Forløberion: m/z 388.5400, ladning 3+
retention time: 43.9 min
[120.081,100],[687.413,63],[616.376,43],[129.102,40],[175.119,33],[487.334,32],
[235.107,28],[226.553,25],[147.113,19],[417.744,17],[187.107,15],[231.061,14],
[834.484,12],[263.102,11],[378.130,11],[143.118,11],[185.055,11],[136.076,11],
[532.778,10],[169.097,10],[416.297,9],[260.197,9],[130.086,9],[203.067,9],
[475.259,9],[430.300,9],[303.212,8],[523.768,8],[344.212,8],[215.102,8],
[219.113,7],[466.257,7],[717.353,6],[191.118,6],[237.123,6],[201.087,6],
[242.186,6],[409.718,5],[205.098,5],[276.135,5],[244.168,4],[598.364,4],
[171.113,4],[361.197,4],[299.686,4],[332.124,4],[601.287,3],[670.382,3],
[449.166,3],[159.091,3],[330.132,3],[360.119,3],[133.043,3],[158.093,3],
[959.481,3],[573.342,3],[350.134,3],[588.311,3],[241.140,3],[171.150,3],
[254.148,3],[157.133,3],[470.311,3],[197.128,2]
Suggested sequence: VDDFAEALKR 99%
Molecular formula: C51H82N14O17
Calculated monoisotopic mass: 1162.5982 Da
Precursor error: -0.1 ppm
Intensity explained: 69%
Bond coverage: 9 of 9
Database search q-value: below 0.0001
Protein match: Beta sliding clamp (Ferpe_1608, H9UDS4)
Organism: Fervidobacterium pennivorans
Peptide ends: one end was not made by the enzyme
Order not fixed by the main ion series: none
Annotation: [(175.119, "y1"), (303.212, "y2"), (416.297, "y3"), (487.334, "y4"), (244.168, "y4^2"), (616.376, "y5"), (687.413, "y6"), (344.212, "y6^2"), (834.484, "y7"), (417.744, "y7^2"), (475.259, "y8^2"), (532.778, "y9^2"), (215.102, "b2"), (330.132, "b3"), (158.093, "y1-NH3"), (470.311, "y4-NH3"), (598.364, "y5-H2O"), (299.686, "y5-H2O^2"), (670.382, "y6-NH3"), (466.257, "y8-H2O^2"), (523.768, "y9-H2O^2"), (187.107, "a2"), (191.118, "internal-FA-CO"), (201.087, "internal-AE"), (203.067, "internal-DD-CO"), (219.113, "internal-FA"), (231.061, "internal-DD"), (235.107, "internal-DF-CO"), (242.186, "internal-LK"), (263.102, "internal-DF"), (378.130, "internal-DDF"), (449.166, "internal-DDFA"), (120.081, "imm F")]

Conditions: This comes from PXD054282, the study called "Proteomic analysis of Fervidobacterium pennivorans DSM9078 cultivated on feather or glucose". Sampled organism(s): Fervidobacterium pennivorans DSM 9078. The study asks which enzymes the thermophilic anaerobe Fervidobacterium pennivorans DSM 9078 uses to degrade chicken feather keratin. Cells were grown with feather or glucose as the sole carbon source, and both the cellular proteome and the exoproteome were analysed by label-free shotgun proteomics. Sample conditions: strain: DSM 9078; genome: CP003260. Protein cleavage by trypsin. The spectra were recorded on Orbitrap Exploris 480.